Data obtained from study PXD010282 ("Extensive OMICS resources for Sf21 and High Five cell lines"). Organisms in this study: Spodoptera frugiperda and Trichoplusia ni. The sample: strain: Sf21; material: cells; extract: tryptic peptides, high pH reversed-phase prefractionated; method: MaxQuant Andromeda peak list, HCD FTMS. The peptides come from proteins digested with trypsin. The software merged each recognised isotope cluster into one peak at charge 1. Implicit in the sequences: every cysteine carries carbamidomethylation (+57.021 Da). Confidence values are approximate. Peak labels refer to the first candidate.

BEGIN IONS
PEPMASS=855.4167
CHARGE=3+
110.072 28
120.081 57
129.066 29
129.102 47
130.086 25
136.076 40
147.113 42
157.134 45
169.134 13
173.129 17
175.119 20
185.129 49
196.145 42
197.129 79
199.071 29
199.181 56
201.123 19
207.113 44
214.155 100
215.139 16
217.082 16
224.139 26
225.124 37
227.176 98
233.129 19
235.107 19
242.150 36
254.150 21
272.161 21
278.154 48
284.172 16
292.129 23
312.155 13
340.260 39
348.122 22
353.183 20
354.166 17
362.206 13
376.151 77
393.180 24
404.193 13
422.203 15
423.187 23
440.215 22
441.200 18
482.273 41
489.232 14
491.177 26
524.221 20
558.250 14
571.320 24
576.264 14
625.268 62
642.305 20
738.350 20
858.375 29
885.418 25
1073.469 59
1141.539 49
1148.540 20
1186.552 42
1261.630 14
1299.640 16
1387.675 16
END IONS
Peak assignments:
  376.15 internal-DPY
  1073.47 y9
  120.08 immonium F
  185.13 b2
  129.10 y1-H2O
  157.13 a2
  1186.55 y10
  147.11 y1
  482.27 y4
  136.08 immonium Y
  858.38 y7
  110.07 immonium H
  491.18 internal-DPYD
  130.09 y1-NH3
  292.13 internal-SFG
  272.16 b3
  254.15 b3-H2O
  642.31 y5
  233.13 y4-NH3++
  1299.64 y11
  284.17 y2
  489.23 internal-PYDL
  576.26 internal-PYDLS
  312.16 internal-VDP
Best candidate: LASFGVDPYDLSIISQSECPTHK [very likely, 90%]
Elemental formula: C113H174N28O38S | Bonds covered: 10 of 22 | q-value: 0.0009 | Observed mass: 2563.228 Da | Order not shown by the fragments: L1-A2, F4-S12, S15-Q16, S17-E18, P20-T21